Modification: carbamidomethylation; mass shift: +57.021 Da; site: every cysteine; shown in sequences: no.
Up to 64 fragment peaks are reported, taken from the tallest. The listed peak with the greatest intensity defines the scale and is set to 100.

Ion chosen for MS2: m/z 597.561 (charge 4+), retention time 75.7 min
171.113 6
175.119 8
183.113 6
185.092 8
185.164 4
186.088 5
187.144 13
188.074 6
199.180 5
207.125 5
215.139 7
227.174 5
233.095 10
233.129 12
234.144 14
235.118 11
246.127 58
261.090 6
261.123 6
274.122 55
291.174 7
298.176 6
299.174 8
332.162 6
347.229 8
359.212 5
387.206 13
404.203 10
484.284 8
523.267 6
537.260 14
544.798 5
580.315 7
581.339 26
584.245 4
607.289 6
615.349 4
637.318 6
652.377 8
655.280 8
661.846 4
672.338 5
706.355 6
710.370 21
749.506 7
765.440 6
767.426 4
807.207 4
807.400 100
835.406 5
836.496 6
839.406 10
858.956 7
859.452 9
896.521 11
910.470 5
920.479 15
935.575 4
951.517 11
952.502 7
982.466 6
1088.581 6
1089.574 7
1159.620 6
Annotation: 234.144 is y2 +SK, 347.229 is y3 +I, 484.284 is y4 +H, 581.339 is y5 +P, 291.174 is y5²⁺, 652.377 is y6 +A, 836.496 is y8 +AL, 951.517 is y9 +D, 1088.581 is y10 +H, 544.798 is y10²⁺, 1159.620 is y11 +A, 580.315 is y11²⁺, 661.846 is y12²⁺ +Y, 710.370 is y13²⁺ +P, 858.956 is y16²⁺ +PSL, 298.176 is internal LPS, 332.162 is internal PYA, 584.245 is internal PYAHD, 655.280 is internal PYAHDA, 859.452 is y16²⁺ iso1
Match: M[+15.9949]EH[+15.9949]KLPSLPYAHDALAPHISK (prob. 0.55) / M[+15.9949]EHKLP[+15.9949]SLPYAHDALAPHISK (prob. 0.10)
Measured neutral mass: 2386.215 Da

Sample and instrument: Species of origin: Cupriavidus metallidurans CH34. Recorded for this sample: medium: Tris-buffered mineral salt medium with sodium gluconate. The peptides come from proteins digested with trypsin. The fragmentation method was HCD, and the measurements were made on Orbitrap Exploris 480.